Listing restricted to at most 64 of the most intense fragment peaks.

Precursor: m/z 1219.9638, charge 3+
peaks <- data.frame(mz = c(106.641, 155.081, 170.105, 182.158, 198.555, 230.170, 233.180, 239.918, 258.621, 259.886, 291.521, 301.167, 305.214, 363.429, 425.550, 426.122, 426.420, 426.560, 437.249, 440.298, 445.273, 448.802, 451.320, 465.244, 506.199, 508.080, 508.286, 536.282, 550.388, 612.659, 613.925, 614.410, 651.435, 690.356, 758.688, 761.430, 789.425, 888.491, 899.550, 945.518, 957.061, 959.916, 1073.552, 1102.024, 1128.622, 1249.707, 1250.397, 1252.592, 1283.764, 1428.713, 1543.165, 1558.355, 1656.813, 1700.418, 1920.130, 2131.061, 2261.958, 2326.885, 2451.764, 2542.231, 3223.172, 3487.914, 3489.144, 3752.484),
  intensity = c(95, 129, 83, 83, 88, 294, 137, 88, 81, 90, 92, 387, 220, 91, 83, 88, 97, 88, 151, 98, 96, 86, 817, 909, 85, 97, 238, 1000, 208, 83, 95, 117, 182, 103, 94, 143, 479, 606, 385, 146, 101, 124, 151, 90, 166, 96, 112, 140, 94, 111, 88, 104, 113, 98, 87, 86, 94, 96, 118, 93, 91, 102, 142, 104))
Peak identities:
451.320  y(1) +K(tmtpro)
550.388  y(2) +V
651.435  y(3) +T
899.550  y(5) +TF
1128.622  y(7) +ND
465.244  b(1) +(tmtpro)-C(cam)
536.282  b(2) +A
690.356  b(4) +PG
789.425  b(5) +V
888.491  b(6) +V
945.518  b(7) +G
1428.713  b(12)
1656.813  b(14) +ID
437.249  a(1)
508.286  a(2)
761.430  a(5)
155.081  int(PG)
305.214  intact tag
Top candidate: (tmtpro)-C(cam)APGVVGPAEADIDFDIIRNDNDTFTVK(tmtpro), probability 90%
Modified residues: a TMTpro tag on the N-terminus, carbamidomethylation on C1 and a TMTpro tag on K28
Chemical formula: C148[13C]14H255N37[15N]4O52S
Monoisotopic mass: 3656.8642 Da
Precursor error: +1.5 ppm
Explained intensity: 55%
Backbone bonds with an ion: 13 of 27
From protein: Filamin-A (FLNA, P21333)
Residues: 810-837
Protein's organism: Homo sapiens
Observed mass: 3656.870 Da
Stretches of unproven order: P3-G4, P8-D12, I13-D14, F15-D21, N22-D23, T24-F25

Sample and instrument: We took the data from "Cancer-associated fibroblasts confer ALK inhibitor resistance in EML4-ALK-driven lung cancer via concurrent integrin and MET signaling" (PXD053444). Biological source: Homo sapiens. Conditions of this sample: run type: fraction series; extract: whole proteome (no phospho-enrichment); tmt channels: vehicle (DMSO) or ALK inhibitor (AL1), monoculture or coculture with fibroblasts, 4 replicates each; fraction: 11. The proteins had been digested by trypsin. Acquisition: HCD on Q Exactive.